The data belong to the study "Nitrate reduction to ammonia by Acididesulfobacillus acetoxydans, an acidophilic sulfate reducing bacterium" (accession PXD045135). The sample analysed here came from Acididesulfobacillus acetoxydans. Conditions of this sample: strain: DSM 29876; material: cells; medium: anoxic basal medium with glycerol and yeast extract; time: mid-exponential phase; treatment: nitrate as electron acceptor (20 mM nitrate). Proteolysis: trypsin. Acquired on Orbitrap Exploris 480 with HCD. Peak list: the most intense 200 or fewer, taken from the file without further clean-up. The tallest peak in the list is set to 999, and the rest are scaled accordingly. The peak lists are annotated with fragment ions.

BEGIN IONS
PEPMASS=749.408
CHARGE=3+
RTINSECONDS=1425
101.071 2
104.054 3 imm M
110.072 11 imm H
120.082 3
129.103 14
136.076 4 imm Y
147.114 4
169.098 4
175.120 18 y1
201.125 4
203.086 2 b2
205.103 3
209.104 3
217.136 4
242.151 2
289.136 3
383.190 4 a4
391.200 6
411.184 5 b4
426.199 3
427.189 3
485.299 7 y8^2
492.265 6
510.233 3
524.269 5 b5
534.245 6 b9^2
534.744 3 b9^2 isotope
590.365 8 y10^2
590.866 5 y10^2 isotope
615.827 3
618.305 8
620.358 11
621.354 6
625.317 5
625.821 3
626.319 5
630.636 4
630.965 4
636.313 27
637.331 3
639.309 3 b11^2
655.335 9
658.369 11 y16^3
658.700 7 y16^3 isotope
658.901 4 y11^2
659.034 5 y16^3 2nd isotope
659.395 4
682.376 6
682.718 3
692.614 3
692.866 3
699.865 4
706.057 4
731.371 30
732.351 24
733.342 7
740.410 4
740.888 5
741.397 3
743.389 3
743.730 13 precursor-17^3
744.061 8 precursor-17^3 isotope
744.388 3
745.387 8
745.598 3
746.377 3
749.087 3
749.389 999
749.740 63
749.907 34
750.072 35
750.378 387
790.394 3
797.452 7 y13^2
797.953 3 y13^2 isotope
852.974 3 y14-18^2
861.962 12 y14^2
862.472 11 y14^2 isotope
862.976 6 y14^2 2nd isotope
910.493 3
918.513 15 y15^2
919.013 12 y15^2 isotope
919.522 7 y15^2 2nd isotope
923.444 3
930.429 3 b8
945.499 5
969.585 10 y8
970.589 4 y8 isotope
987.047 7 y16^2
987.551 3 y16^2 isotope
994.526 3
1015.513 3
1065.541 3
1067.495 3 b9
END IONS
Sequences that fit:
1. MAAHLENYHPLPVTLEVRR: 0.99
Molecular formula: C100H160N30O27S; Theoretical neutral mass: 2245.1790 Da